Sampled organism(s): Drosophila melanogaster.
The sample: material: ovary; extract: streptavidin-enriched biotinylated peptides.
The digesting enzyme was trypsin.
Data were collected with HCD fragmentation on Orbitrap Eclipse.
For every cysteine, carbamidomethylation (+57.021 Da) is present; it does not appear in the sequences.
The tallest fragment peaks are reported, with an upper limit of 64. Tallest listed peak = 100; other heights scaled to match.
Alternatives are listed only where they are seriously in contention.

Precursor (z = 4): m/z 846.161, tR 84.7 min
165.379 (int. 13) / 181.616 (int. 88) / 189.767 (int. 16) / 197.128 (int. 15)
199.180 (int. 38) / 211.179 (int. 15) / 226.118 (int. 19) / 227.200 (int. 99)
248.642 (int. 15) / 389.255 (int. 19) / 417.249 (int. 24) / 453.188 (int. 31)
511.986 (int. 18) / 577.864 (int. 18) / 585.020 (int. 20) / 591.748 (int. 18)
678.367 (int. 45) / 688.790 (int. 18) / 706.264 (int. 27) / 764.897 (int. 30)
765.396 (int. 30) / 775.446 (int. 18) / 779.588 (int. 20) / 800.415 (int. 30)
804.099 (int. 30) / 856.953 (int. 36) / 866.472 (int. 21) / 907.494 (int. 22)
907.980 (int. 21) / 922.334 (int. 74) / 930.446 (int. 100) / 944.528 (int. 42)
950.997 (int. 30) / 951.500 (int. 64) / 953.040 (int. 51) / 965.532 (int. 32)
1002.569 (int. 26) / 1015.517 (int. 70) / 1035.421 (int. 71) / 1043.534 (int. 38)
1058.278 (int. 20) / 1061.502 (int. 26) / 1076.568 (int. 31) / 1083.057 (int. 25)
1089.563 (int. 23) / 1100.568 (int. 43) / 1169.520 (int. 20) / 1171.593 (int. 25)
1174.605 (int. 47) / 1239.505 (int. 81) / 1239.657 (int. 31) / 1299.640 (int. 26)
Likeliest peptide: RQ(+0.98)EMCSELFGIESTLAFNFITLDSRPYR (confidence 85%); alternatively anything else (confidence 15%)
Modified residues: deamidation on Q2
Formula: C149H229N39O47S2
Explained intensity: 36%
Protein match: Apolipophorins (apolpp, Q9V496)
Protein positions: 2964-2991
Species: Drosophila melanogaster
Identified fragments: 678.367 -> y5; 764.897 -> y12 2+; 800.415 -> y13 2+; 856.953 -> y14 2+; 950.997 -> y16 2+; 1015.517 -> y17 2+; 1100.568 -> y19 2+; 706.264 -> b5; 922.334 -> b7; 1035.421 -> b8; 591.748 -> b9 2+; 1239.505 -> b10; 765.396 -> y12 2+ M+1; 951.500 -> y16 2+ M+1